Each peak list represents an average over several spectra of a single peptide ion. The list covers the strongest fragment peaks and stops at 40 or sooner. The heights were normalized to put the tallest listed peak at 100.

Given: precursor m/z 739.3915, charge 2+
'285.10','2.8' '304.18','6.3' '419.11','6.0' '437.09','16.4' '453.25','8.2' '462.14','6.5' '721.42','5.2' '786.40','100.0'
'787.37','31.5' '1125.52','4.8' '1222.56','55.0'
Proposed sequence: GVVPDSHPLSATAAR - 90%
Modifications: none | Theoretical neutral mass: 1476.7685 Da | Matched intensity: 85% | Order taken from the database: G1-V3, D5-S6, P8-R15
Ions assigned: 453.25 y9-H2O++, 462.14 y9++, 786.40 y8, 787.37 y8 M+1, 1125.52 y11, 1222.56 y12

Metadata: The sample derives from Zea mays. The data were collected using HCD fragmentation. Fragments were measured at unit resolution, so match them within 0.5 m/z.